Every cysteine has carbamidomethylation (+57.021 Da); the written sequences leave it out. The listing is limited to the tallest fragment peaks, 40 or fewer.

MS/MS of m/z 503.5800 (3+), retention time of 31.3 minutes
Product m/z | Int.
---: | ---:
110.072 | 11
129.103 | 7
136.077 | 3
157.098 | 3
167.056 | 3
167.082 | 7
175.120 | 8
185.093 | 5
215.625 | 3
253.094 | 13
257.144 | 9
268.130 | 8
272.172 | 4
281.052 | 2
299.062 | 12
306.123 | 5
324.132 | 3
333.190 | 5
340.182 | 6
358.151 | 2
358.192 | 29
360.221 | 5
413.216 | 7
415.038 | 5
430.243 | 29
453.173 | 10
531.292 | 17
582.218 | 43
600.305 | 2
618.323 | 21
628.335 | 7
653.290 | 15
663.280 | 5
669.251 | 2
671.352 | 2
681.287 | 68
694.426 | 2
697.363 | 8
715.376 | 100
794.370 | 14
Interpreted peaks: [(175.120, "y1 +R"), (333.190, "y3 +AS"), (430.243, "y4 +P"), (215.625, "y4²⁺"), (531.292, "y5 +T"), (618.323, "y6 +S"), (715.376, "y7 +P"), (358.192, "y7²⁺"), (253.094, "b2 +HD"), (324.132, "b3 +A"), (453.173, "b4 +E"), (582.218, "b5 +E"), (681.287, "b6 +V"), (794.370, "b7 +L"), (413.216, "y4-NH3"), (257.144, "y5-H2O²⁺"), (697.363, "y7-H2O"), (306.123, "b3-H2O"), (663.280, "b6-H2O"), (653.290, "a6"), (157.098, "int. PS-CO"), (167.082, "int. PS-H2O"), (185.093, "int. PS"), (110.072, "imm H")]
Possible identities:
1. HDAEEVLPSTPASR | 90%
Molecular formula: C63H101N19O24 | Error: -5.6 ppm | From protein: Alpha-sarcoglycan (SGCA, Q16586) | Protein positions: 143-156 | Protein's organism: Homo sapiens | Stretches of unproven order: H1-D2, A12-S13

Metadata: Taxonomy: Homo sapiens. Ions fragmented via HCD.